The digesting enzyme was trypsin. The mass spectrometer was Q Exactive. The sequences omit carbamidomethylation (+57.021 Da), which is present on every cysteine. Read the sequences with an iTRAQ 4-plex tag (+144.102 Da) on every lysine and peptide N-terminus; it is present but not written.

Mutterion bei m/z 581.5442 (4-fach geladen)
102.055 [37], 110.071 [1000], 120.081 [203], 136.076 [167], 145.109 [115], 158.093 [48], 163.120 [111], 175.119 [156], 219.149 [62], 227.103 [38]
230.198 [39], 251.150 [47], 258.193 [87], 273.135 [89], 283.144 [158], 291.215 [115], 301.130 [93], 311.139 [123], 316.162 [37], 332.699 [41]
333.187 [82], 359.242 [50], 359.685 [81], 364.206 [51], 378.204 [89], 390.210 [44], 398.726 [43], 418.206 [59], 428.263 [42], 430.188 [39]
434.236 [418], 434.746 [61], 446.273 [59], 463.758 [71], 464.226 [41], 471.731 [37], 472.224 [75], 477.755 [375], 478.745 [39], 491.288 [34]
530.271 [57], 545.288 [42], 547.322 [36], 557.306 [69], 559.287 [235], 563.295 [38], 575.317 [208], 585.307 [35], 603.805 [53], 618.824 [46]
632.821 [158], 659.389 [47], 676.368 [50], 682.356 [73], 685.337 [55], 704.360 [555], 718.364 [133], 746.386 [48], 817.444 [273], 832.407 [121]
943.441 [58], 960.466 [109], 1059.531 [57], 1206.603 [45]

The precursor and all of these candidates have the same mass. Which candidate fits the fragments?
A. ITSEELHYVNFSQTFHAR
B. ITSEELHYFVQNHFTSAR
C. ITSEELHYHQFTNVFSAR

Answer B: ITSEELHYFVQNHFTSAR. Matching b and y ions: 12 for A, 23 for B and 13 for C.

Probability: 0.99
What each peak is: immonium E 102.055, immonium H 110.071, immonium F 120.081, immonium Y 136.076, tag ion 145.109, y1-NH3 158.093, y1 175.119, a1 230.198, LH internal 251.150, b1 258.193, HY-CO internal 273.135, YF-CO internal 283.144, HY internal 301.130, YF internal 311.139, y3-NH3 316.162, y3 333.187, b2 359.242, y6++ 359.685, b3-H2O 428.263, y4 434.236, b3 446.273, y8-H2O++ 471.731, y8-NH3++ 472.224, b7++ 477.755, y9++ 530.271, a4 547.322, b4-H2O 557.306, b8++ 559.287, y5-H2O 563.295, b4 575.317, y10++ 603.805, b9++ 632.821, a5 676.368, b10++ 682.356, y11++ 685.337, b5 704.360, y6 718.364, b11++ 746.386, b6 817.444, y7 832.407, y8-NH3 943.441, y8 960.466, y9 1059.531, y10 1206.603